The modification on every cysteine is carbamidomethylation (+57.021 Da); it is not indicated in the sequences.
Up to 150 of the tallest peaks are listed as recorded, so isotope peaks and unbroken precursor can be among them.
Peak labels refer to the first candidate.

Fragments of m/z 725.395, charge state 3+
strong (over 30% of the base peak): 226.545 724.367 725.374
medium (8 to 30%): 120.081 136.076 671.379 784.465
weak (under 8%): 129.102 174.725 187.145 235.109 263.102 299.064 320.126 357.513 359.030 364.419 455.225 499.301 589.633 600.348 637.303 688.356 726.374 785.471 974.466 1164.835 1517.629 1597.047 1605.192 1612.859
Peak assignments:
499.301: y5
600.348: y6 +T
671.379: y7 +A
784.465: y8 +L
688.356: b7
187.145: a2
136.076: Imm-Y
785.471: y8 13C
Sequence: LTDGTTVPYETLVLATGGLPR
Reliability: 90%
Modifications: none
Theoretical neutral mass: 2173.1630 Da
Share of listed intensity explained: 15%
Bond coverage: 5 of 20
Precursor neutral mass: 2173.163 Da
Residues whose order the peaks leave open: L1-V7, P8-V13, G17-R21

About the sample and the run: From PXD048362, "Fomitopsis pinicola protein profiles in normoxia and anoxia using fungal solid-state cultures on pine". This one is from Fomitopsis pinicola. The proteins were cleaved with trypsin. Instrument of acquisition: Orbitrap Exploris 480.